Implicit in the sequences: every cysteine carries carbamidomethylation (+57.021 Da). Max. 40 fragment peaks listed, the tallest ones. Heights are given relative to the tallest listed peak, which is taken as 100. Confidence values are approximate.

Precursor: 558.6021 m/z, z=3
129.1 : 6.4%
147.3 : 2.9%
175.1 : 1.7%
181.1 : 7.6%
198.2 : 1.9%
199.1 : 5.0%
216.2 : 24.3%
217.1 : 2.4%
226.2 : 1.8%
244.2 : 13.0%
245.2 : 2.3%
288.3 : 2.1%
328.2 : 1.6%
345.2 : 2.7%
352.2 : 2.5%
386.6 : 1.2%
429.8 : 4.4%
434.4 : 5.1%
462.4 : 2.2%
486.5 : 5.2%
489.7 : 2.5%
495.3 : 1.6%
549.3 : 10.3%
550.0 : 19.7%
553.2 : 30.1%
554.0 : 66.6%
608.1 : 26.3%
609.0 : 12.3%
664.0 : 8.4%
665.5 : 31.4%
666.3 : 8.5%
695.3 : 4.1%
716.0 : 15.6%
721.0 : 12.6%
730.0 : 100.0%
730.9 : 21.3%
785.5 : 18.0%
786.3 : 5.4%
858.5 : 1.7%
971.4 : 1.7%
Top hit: SQEDMSEPVRRDPK [90%]
Formula: C67H112N22O26S; Precursor error: +0.4 ppm; Share of listed intensity explained: 50%; Backbone bonds with an ion: 6 of 13; Observed mass: 1672.784 Da; Residues the ladder does not order: S1-Q2, M5-E7, P8-D12
Ion assignments: 129.1 = y1-H2O, 147.3 = y1, 199.1 = b2-NH3, 216.2 = b2, 244.2 = y2, 345.2 = b3, 434.4 = y7 2+, 608.1 = y10 2+, 665.5 = y11 2+, 716.0 = b12 2+, 721.0 = y12-H2O 2+, 730.0 = y12 2+

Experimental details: Derived from Mus musculus. Sample conditions: strain: Swiss; material: brain synaptic membrane fraction; time: postnatal day 15; extract: immunoprecipitation, on-bead tryptic digest. Digestion: trypsin. The instrument in this experiment was Orbitrap Fusion Lumos; ions were fragmented by HCD. Fragment m/z values are accurate only to about 0.5.